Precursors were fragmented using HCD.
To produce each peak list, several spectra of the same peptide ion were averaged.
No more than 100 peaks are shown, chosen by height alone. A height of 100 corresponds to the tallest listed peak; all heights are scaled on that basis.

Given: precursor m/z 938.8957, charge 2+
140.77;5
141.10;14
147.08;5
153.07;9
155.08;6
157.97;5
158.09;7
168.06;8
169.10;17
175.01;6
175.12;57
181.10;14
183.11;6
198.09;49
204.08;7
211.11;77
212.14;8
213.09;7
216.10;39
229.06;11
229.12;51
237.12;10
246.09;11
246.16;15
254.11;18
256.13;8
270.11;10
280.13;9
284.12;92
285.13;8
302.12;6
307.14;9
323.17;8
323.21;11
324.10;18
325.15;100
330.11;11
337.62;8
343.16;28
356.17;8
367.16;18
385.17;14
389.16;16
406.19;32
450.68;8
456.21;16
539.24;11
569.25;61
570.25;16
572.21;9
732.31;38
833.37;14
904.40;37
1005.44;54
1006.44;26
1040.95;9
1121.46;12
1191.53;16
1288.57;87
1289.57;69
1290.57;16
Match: V[Formyl]TNMDPADTATYYC[Carbamidomethyl]AR
Conf.: confident
Lower-ranked matches: none found
PTMs: formylation on V1 and carbamidomethylation on C14 | Calculated mass: 1875.7767 Da | Intensity explained: 78% | Bonds covered: 10 of 15
Ion assignments:
| m/z | ion |
|---|---|
| 141.10 | internal PA-CO |
| 158.09 | y1-NH3 |
| 169.10 | internal PA |
| 175.12 | y1 |
| 198.09 | internal TN-H2O |
| 211.11 | b2-H2O |
| 213.09 | internal DP |
| 216.10 | internal TN |
| 229.12 | b2 |
| 246.09 | internal NM |
| 246.16 | y2 |
| 284.12 | internal DPA |
| 285.13 | internal DPA isotope |
| 324.10 | internal YC[Carbamidomethyl] |
| 325.15 | b3-H2O |
| 343.16 | b3 |
| 385.17 | internal PADT |
| 389.16 | y3-NH3 |
| 406.19 | y3 |
| 456.21 | internal PADTA |
| 569.25 | y4 |
| 570.25 | y4 isotope |
| 732.31 | y5 |
| 904.40 | y7 |
| 1005.44 | y8 |
| 1006.44 | y8 isotope |
| 1288.57 | y11 |
| 1289.57 | y11 isotope |
| 1290.57 | y11 2nd isotope |